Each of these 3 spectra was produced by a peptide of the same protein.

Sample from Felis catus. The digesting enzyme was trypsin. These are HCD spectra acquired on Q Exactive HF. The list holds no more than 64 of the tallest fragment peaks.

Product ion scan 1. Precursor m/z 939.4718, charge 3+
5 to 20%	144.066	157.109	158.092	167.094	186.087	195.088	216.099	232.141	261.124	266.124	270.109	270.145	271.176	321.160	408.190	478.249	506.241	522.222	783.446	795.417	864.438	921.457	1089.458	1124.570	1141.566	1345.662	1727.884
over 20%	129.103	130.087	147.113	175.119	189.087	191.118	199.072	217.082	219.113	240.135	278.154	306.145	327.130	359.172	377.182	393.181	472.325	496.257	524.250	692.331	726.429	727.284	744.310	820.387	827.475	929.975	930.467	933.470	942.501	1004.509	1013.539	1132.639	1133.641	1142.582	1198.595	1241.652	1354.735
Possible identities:
* DTQGTEEEKAPTALFGHALGAGLEDMK (confidence 90%)
Assigned peaks: 129.10 y1-18, 130.09 y1-17, 147.11 y1, 186.09 int. GAG, 189.09 a2, 199.07 b2-18, 217.08 b2, 261.12 y2-17, 266.12 int. GHA, 270.15 int. APT, 278.15 y2, 327.13 b3-18, 393.18 y3, 522.22 y4, 692.33 y6, 820.39 y8, 864.44 y17^2, 933.47 y9, 1004.51 y10, 1089.46 b10, 1141.57 y11, 1198.60 y12, 1345.66 y13, 1727.88 y17

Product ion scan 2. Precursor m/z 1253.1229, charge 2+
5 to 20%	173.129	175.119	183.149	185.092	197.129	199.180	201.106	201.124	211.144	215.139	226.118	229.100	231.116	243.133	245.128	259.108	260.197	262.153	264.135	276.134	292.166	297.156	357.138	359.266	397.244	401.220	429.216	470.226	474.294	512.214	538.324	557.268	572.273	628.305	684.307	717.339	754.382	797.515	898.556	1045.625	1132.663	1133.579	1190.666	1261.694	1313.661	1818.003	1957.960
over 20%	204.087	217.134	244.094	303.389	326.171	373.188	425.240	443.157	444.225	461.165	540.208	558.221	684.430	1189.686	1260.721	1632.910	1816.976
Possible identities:
* [-17.0265]-QFDSPMPSPFQAGSFTLPLDVIK (confidence 99%)
Assigned peaks: 183.15 int. LP-28, 185.09 int. SP, 197.13 int. TL-18, 201.11 int. PM-28, 211.14 int. LP, 215.14 int. TL, 217.13 int. PF-28, 229.10 int. PM, 231.12 a2, 245.13 int. PF, 259.11 b2, 260.20 y2, 276.13 int. FQ, 326.17 int. PLD, 359.27 y3, 373.19 int. PFQ, 425.24 int. PLDV, 429.22 int. PSPF, 443.16 b4-18, 444.23 int. PFQA, 461.17 b4, 474.29 y4, 538.32 int. PLDVI, 540.21 b5-18, 557.27 int. PSPFQ, 558.22 b5, 684.43 y6, 797.52 y7, 898.56 y8, 1045.63 y9, 1132.66 y10, 1189.69 y11, 1260.72 y12, 1632.91 y15, 1816.98 y17

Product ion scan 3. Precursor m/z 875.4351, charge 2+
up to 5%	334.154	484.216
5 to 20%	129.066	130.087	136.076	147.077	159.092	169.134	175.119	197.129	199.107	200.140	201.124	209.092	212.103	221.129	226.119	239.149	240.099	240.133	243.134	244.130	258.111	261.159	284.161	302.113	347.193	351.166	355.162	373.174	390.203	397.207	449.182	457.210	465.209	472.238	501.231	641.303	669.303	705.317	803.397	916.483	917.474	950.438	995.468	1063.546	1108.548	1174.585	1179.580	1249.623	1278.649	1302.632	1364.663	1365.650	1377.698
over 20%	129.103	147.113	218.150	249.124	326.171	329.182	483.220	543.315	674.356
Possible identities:
* EQKDWFIEMPVEAK (confidence 99%)
Assigned peaks: 129.10 y1-18, 130.09 y1-17, 147.11 y1, 159.09 W immonium, 200.14 y2-18, 201.12 y2-17, 218.15 y2, 240.10 b2-18, 258.11 b2, 326.17 int. PVE, 329.18 y3-18, 347.19 y3, 390.20 int. FIE, 397.21 int. PVEA, 449.18 int. DWF, 457.21 int. EMPV, 483.22 b4-18, 501.23 b4, 543.32 y5, 669.30 b5-18, 674.36 y6, 803.40 y7, 916.48 y8, 1063.55 y9, 1249.62 y10, 1364.66 y11

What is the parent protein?
Microtubule-associated protein (MAP2, A0ABI7YUH5).